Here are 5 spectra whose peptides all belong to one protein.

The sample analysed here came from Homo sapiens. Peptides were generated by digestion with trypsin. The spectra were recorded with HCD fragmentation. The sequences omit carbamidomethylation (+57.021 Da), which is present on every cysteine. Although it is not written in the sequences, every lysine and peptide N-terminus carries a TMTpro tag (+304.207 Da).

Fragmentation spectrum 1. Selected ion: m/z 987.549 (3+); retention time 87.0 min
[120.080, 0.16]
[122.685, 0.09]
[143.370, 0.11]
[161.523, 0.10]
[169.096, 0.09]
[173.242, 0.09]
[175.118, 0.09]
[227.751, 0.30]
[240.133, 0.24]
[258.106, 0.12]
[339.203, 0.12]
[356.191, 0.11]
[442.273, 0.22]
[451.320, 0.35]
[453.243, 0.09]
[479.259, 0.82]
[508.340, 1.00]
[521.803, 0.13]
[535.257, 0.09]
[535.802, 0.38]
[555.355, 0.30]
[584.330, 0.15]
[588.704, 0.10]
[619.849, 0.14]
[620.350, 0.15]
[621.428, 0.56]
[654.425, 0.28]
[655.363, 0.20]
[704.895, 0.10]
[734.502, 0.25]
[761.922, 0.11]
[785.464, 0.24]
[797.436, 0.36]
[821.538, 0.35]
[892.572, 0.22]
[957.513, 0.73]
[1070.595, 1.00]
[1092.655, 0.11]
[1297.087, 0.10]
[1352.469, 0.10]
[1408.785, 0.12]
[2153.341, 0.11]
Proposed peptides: {"HLVMGDIPAAVNAFQEAASLLGK": "strong, 90%"}
Interpreted peaks: Imm-F (120.080), internal PA (169.096), internal PAA (240.133), internal QE (258.106), internal PAAV (339.203), internal AAVN (356.191), b1 (442.273), y1 (451.320), internal PAAVN (453.243), b6(2+) (479.259), y2 (508.340), b7(2+) (535.802), b2 (555.355), b8(2+) (584.330), b9(2+) (619.849), b9(2+) M+1 (620.350), y3 (621.428), b3 (654.425), b10(2+) (655.363), b11(2+) (704.895), y4 (734.502), b12(2+) (761.922), b4 (785.464), b13(2+) (797.436), y5 (821.538), y6 (892.572), b6 (957.513), b7 (1070.595), y8 (1092.655), b11 (1408.785)

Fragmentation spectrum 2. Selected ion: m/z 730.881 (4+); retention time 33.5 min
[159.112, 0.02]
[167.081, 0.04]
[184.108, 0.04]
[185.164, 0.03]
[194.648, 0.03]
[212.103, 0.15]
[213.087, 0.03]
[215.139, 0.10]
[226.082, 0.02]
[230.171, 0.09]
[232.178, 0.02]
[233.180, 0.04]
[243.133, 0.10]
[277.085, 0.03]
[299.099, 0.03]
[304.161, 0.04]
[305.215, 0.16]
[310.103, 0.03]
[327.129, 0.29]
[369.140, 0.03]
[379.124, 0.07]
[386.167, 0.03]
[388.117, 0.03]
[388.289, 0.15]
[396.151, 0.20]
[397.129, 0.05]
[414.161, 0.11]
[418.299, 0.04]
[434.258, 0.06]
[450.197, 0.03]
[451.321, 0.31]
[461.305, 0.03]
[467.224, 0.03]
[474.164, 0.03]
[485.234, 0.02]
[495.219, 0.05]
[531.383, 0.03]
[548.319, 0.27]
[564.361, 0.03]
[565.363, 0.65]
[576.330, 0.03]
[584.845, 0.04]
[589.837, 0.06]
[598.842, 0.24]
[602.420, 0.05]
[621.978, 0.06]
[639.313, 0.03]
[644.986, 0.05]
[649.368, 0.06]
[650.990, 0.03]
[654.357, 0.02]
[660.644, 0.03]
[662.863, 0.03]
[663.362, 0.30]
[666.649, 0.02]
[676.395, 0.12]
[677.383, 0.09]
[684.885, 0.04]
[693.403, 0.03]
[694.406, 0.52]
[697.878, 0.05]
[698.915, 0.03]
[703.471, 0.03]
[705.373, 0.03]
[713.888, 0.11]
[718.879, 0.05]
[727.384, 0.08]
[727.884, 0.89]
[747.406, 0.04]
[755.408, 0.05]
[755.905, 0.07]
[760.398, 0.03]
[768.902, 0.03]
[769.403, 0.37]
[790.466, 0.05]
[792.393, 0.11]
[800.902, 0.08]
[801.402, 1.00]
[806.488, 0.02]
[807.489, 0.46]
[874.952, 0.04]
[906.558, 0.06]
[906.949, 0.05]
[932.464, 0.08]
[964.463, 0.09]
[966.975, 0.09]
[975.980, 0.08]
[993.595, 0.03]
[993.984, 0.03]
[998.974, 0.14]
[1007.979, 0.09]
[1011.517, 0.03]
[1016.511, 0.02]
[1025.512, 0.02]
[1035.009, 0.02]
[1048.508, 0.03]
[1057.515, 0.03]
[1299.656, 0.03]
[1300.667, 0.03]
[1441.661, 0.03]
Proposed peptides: {"ENDKTEEM(ox)PNDSVLENK": "very strong, 99%"}
Interpreted peaks: internal PN-28 (184.108), internal PN (212.103), internal LE-28 (215.139), internal LE (243.133), internal EM(ox) (277.085), whole tag (305.215), internal PND (327.129), internal PNDS (414.161), b1 (434.258), y1 (451.321), internal M(ox)PND (474.164), b4(2+) (548.319), y2 (565.363), b5-18(2+) (589.837), b5(2+) (598.842), b6-18(2+) (654.357), b6(2+) (663.362), y3-18 (676.395), y3-17 (677.383), y3 (694.406), b7-18(2+) (718.879), b7(2+) (727.884), y4-17 (790.466), b8-18(2+) (792.393), b8(2+) (801.402), y4 (807.489), y5 (906.558), b10(2+) (906.949), b11(2+) (964.463), y6 (993.595), b12-18(2+) (998.974), b12(2+) (1007.979), b13-18(2+) (1048.508), b13(2+) (1057.515)

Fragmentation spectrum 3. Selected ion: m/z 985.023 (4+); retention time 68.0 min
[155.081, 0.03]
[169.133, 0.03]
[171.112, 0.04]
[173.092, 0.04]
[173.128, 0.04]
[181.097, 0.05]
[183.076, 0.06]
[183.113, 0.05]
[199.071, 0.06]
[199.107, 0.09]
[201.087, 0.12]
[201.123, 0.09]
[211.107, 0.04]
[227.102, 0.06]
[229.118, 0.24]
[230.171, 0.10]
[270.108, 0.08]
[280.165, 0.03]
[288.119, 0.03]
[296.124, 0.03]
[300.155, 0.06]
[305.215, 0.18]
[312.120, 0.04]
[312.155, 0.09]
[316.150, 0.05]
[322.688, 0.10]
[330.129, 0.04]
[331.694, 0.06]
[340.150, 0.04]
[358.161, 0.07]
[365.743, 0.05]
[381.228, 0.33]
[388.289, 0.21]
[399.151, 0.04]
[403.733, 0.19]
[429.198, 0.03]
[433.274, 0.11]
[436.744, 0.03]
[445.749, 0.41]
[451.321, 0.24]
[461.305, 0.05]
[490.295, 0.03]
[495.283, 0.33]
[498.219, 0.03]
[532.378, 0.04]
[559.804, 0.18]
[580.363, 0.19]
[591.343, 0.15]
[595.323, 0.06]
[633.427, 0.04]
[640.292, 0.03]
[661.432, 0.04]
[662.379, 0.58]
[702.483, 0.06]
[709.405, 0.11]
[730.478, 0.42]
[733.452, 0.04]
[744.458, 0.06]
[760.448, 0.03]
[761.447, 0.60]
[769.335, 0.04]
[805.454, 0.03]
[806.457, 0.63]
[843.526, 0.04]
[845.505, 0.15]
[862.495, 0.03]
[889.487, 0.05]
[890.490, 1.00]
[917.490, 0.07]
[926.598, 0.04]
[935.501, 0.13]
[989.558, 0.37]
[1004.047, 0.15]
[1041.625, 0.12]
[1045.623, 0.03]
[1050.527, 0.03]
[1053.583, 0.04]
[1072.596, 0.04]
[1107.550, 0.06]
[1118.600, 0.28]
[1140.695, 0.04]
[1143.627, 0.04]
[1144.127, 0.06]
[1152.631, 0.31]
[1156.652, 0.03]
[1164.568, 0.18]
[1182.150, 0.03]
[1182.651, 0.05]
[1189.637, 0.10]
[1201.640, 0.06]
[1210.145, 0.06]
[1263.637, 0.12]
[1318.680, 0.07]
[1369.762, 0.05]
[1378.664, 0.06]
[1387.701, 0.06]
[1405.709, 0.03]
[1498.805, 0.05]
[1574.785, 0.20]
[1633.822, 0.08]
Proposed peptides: {"QGTAVEVEAESLDPTVKPVDVGGDEPEEK": "very strong, 99%"}
Interpreted peaks: internal TA-18 (155.081), internal AV (171.112), internal TA (173.092), internal SL-28 (173.128), internal PT-18 (181.097), internal EA-18 (183.076), internal SL-18 (183.113), internal PT (199.107), internal EA (201.087), internal SL (201.123), internal VE-18 (211.107), internal EP (227.102), internal VE (229.118), internal AES-18 (270.108), internal AES (288.119), internal AVE (300.155), whole tag (305.215), internal EAE-18 (312.120), internal PVD (312.155), internal SLD (316.150), internal EAE (330.129), internal EVE-18 (340.150), internal EVE (358.161), internal GDEP (399.151), y4(2+) (403.733), internal EVEA (429.198), b1 (433.274), y1 (451.321), b2 (490.295), internal VK (532.378), y2 (580.363), b3 (591.343), internal TVK (633.427), b4 (662.379), y3 (709.405), internal PTVK (730.478), a5 (733.452), internal KPVD (744.458), b5 (761.447), y4 (806.457), a6 (862.495), b6 (890.490), y5-18 (917.490), internal PTVKPV (926.598), y5 (935.501), b7 (989.558), y13(2+) (1004.047), y6 (1050.527), y14(2+) (1053.583), y7 (1107.550), b8 (1118.600), y16-18(2+) (1143.627), y16-17(2+) (1144.127), y16(2+) (1152.631), y8 (1164.568), b17(2+) (1182.150), b17(2+) M+1 (1182.651), b9 (1189.637), y17-17(2+) (1201.640), y17(2+) (1210.145), y9 (1263.637), b10 (1318.680), y10 (1378.664), b11-18 (1387.701), b11 (1405.709), y12 (1574.785), b13 (1633.822)

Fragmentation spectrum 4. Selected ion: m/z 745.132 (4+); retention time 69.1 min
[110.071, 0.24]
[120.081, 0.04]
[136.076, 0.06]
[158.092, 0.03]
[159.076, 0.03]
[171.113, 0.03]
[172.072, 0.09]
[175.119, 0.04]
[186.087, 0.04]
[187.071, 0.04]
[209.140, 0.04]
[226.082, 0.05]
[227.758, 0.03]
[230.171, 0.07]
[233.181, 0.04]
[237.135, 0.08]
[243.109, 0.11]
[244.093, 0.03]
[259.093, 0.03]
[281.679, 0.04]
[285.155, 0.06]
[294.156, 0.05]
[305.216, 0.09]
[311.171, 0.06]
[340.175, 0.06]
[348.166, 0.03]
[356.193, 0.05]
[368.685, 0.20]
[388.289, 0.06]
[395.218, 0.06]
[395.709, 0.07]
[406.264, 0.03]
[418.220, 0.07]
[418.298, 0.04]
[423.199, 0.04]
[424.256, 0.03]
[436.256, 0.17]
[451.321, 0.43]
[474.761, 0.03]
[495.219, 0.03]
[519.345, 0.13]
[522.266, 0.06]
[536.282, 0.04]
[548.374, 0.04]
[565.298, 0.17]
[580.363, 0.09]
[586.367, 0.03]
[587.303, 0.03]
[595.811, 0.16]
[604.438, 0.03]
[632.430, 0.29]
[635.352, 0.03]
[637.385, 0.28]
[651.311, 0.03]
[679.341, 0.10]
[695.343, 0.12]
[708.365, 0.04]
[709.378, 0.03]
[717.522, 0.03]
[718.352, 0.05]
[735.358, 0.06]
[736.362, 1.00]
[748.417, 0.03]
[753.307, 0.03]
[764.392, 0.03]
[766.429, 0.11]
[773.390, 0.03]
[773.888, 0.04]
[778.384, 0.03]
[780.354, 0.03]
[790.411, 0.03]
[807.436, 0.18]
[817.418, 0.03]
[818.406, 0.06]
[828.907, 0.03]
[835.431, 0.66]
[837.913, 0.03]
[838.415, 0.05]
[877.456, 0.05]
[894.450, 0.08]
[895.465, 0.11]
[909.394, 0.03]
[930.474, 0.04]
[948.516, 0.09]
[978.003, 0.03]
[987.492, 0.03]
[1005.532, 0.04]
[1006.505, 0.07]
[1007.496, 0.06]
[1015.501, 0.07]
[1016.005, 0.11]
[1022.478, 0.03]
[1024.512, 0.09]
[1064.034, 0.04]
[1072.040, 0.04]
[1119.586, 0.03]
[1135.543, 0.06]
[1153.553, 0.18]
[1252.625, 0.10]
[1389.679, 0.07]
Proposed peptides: {"MENGVLGNALEGVHVEEEEGEK": "very strong, 99%"}
Interpreted peaks: Imm-H (110.071), internal NA-28 (158.092), internal EG-28 (159.076), internal LG (171.113), internal NG (172.072), internal NA (186.087), internal EG (187.071), internal VH-28 (209.140), internal EN-18 (226.082), internal VH (237.135), internal GNA (243.109), internal EN (244.093), internal EE (259.093), y2-18(2+) (281.679), internal LGN (285.155), internal GVH (294.156), whole tag (305.216), internal LGNA (356.193), internal EGVH (423.199), b1 (436.256), y1 (451.321), internal HVEE (495.219), b2 (565.298), y2 (580.363), y3 (637.385), b3 (679.341), y9(2+) (695.343), a4 (708.365), b4-18 (718.352), b4 (736.362), y4-18 (748.417), y11-18(2+) (764.392), y4 (766.429), y11(2+) (773.390), y11(2+) M+1 (773.888), a5 (807.436), b5-18 (817.418), b5-17 (818.406), y12-18(2+) (828.907), b5 (835.431), y12(2+) (837.913), y12(2+) M+1 (838.415), y5-18 (877.456), y13(2+) (894.450), y5 (895.465), b6 (948.516), b7 (1005.532), y6-18 (1006.505), y6-17 (1007.496), y16(2+) (1015.501), y16(2+) M+1 (1016.005), y6 (1024.512), y17(2+) (1072.040), b8 (1119.586), y7-18 (1135.543), y7 (1153.553), y8 (1252.625), y9 (1389.679)

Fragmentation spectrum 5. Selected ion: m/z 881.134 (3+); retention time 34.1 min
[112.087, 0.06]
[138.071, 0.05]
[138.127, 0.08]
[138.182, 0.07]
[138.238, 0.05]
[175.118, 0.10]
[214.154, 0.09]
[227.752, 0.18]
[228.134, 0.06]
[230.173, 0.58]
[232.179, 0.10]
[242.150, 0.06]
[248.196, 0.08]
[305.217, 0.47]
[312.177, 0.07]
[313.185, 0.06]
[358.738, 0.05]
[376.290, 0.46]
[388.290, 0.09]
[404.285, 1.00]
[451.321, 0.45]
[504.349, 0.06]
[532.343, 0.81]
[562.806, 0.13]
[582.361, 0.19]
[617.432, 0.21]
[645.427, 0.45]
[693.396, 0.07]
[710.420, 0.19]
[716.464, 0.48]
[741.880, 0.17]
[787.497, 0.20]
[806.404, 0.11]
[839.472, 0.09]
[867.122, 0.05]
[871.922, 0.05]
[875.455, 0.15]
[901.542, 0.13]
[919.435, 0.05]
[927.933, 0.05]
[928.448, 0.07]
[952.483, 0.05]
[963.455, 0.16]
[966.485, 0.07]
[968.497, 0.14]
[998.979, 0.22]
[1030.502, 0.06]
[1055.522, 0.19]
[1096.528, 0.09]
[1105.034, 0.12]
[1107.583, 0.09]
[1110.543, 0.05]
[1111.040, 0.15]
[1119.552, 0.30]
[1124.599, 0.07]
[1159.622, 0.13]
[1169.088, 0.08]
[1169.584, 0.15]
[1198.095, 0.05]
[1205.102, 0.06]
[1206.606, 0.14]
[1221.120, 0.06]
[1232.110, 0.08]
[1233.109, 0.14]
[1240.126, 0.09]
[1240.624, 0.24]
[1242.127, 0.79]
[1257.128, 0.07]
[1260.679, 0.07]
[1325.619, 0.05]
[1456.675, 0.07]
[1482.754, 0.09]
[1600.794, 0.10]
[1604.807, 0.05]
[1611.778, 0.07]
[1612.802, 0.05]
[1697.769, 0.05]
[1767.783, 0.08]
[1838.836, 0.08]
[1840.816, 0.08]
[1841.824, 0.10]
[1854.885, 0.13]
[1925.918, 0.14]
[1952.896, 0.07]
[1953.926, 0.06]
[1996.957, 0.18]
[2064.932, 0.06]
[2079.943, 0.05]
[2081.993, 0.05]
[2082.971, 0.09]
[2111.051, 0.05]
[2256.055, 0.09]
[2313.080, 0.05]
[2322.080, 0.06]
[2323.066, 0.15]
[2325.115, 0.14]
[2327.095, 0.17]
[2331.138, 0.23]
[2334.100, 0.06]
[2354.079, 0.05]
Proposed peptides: {"VQIAANEETQEREEQMK": "very strong, 99%"}
Interpreted peaks: Imm-R-17 (112.087), internal QI-28 (214.154), internal QI (242.150), whole tag (305.217), internal QIA (313.185), a1 (376.290), b1 (404.285), y1 (451.321), a2 (504.349), b2 (532.343), y6(2+) (562.806), y2 (582.361), a3 (617.432), b3 (645.427), y3-17 (693.396), y3 (710.420), b4 (716.464), y9(2+) (741.880), b5 (787.497), y10(2+) (806.404), y4 (839.472), prec-17(3+) (875.455), b6 (901.542), y12-17(2+) (919.435), y12(2+) (927.933), y13(2+) (963.455), b14(2+) (966.485), y5 (968.497), y14(2+) (998.979), b15(2+) (1030.502), y15(2+) (1055.522), y6-17 (1107.583), y16-18(2+) (1110.543), y16-17(2+) (1111.040), y16(2+) (1119.552), y6 (1124.599), b8 (1159.622), b9 (1260.679), y9 (1482.754), y10 (1611.778), y12 (1854.885), y13 (1925.918), y14 (1996.957)

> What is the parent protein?
Nuclear autoantigenic sperm protein (NASP, P49321).

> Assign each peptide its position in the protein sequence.
HLVMGDIPAAVNAFQEAASLLGK (53-75), MENGVLGNALEGVHVEEEEGEK (101-122), QGTAVEVEAESLDPTVKPVDVGGDEPEEK (289-317), VQIAANEETQEREEQMK (456-472), ENDKTEEMPNDSVLENK (486-502).

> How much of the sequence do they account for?
Coverage by residue: 108 of 788 (14%).